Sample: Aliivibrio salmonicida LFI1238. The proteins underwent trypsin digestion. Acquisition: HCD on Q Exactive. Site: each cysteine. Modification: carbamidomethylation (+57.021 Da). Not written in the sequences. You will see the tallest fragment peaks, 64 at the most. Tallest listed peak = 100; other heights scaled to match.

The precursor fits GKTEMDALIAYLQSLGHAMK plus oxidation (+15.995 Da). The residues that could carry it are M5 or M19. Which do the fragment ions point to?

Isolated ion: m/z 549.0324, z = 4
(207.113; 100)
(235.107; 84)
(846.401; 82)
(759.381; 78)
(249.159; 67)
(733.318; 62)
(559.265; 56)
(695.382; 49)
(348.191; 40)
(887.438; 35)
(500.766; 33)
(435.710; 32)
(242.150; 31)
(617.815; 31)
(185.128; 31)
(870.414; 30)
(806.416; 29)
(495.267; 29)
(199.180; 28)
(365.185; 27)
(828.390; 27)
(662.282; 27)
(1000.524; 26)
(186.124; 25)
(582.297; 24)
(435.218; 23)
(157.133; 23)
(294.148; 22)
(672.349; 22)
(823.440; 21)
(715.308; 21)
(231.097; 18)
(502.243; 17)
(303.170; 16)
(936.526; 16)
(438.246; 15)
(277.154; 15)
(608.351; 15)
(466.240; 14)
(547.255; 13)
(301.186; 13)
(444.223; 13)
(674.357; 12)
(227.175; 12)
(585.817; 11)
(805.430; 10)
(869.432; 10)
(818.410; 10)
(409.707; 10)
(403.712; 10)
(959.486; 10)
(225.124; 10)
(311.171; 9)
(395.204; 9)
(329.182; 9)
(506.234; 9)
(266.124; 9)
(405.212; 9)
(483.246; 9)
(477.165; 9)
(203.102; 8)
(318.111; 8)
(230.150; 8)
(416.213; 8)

Agreement with b7 at 733.318, y7 at 759.381 and b8 at 846.401 is found for M19 but not for M5. The modification is on M19: GKTEMDALIAYLQSLGHAM(+15.99)K.

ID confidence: 99%
Peak labels: 157.133 internal-AL-CO | 185.128 internal-AL | 186.124 b2 | 199.180 internal-LI-CO | 203.102 internal-TE-CO | 207.113 internal-AY-CO | 227.175 internal-LI | 230.150 y2-CH4SO | 231.097 internal-TE | 235.107 internal-AY | 242.150 internal-LQ | 249.159 internal-YL-CO | 266.124 internal-GHA | 277.154 internal-YL | 294.148 y2 | 301.186 y3-CH4SO | 311.171 internal-LQS-H2O | 318.111 internal-MDA | 329.182 internal-LQS | 348.191 internal-IAY | 365.185 y3 | 395.204 internal-SLGH | 405.212 internal-YLQ | 416.213 b4 | 435.218 y8-H2O²⁺ | 435.710 y8-NH3²⁺ | 438.246 y4-CH4SO | 444.223 y8²⁺ | 477.165 internal-TEMD | 495.267 y5-CH4SO | 500.766 y9²⁺ | 502.243 y4 | 547.255 b5 | 559.265 y5 | 582.297 y10²⁺ | 585.817 y11-CH4SO²⁺ | 608.351 y6-CH4SO | 617.815 y11²⁺ | 662.282 b6 | 672.349 y6 | 674.357 y12²⁺ | 695.382 y7-CH4SO | 715.308 b7-H2O | 733.318 b7 | 759.381 y7 | 818.410 a8 | 823.440 y8-CH4SO | 828.390 b8-H2O | 846.401 b8 | 869.432 y8-H2O | 870.414 y8-NH3 | 887.438 y8 | 936.526 y9-CH4SO | 959.486 b9 | 1000.524 y9